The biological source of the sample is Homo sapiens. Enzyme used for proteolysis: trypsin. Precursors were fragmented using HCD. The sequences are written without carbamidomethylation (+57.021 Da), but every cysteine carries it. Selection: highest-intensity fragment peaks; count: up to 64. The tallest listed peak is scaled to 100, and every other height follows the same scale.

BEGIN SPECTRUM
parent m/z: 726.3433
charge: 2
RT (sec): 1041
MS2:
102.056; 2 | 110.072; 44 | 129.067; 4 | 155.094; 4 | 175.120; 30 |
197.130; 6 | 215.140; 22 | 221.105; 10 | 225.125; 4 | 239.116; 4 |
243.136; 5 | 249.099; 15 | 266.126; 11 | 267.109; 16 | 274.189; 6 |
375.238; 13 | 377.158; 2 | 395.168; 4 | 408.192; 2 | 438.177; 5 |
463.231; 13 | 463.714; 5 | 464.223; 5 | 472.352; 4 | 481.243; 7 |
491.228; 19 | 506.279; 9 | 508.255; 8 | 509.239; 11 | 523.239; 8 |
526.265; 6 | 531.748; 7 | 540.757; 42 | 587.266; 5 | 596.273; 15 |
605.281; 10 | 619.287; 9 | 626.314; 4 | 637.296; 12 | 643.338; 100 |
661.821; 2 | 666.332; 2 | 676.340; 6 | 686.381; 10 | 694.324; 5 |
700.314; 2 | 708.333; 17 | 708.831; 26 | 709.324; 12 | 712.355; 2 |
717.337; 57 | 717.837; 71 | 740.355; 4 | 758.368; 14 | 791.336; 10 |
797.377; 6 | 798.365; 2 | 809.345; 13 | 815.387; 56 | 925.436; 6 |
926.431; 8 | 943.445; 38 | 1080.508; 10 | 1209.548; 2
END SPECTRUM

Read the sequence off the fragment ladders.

Since the precursor at m/z 726.3433 has charge 2+, its neutral mass is 1450.672 Da.

Take water plus a proton (19.018) as the start and read the y series from the C-terminus:
y1 175.120: +156.102 = R
y2 274.189: +99.069 = V
y3 375.238: +101.049 = T
y4 506.279: +131.041 = M
y5 643.338: +137.059 = H
y6 758.368: +115.030 = a mass that would fit D
y7 815.387: +57.019 = G
y8 943.445: +128.058 = Q
y9 1080.508: +137.063 = H
y10 1209.548: +129.040 = E
End of the y ladder to MH+: 242.13 = possibly E + L/I, or K + N (order not shown)

b ladder (N-terminus first), start = proton (1.007):
b2 243.136: +242.129 = possibly E + L/I, or K + N (order not shown)
b4 509.239: +266.103 = possibly E + H (order not shown)
b5 637.296: +128.057 = Q
b6 694.324: +57.028 = G
b7 809.345: +115.021 = a mass that would fit D

That gives [242.129]EHQG[115.021]HMTVR; these steps do not settle the rest.

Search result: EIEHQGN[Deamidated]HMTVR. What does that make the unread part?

The gap of 242.129 is EI, calculated 242.127.
The gap of 115.021 is N[Deamidated], calculated 115.027.
Peptide mass: 1450.662 Da (calculated).

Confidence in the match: confident
Annotation:
  175.120 y1
  274.189 y2
  375.238 y3
  506.279 y4
  643.338 y5
  758.368 y6
  815.387 y7
  943.445 y8
  1080.508 y9
  540.757 y9 2+
  1209.548 y10
  605.281 y10 2+
  661.821 y11 2+
  243.136 b2
  509.239 b4
  637.296 b5
  694.324 b6
  809.345 b7
  626.314 y5-NH3
  740.355 y6-H2O
  797.377 y7-H2O
  798.365 y7-NH3
  925.436 y8-H2O
  463.714 y8-NH3 2+
  531.748 y9-H2O 2+
  596.273 y10-H2O 2+
  225.125 b2-H2O
  491.228 b4-H2O
  619.287 b5-H2O
  791.336 b7-H2O
  102.056 a1
  215.140 a2
  481.243 a4
  717.337 prec-H2O 2+
  239.116 EH-CO internal
  249.099 EH-H2O internal
  266.126 HQ internal
  267.109 EH internal
  377.158 EHQ-H2O internal
  395.168 EHQ internal
  438.177 HQGN[Deamidated] internal
  508.255 IEHQ internal
  110.072 H immonium
  717.837 prec-H2O 2+ M+1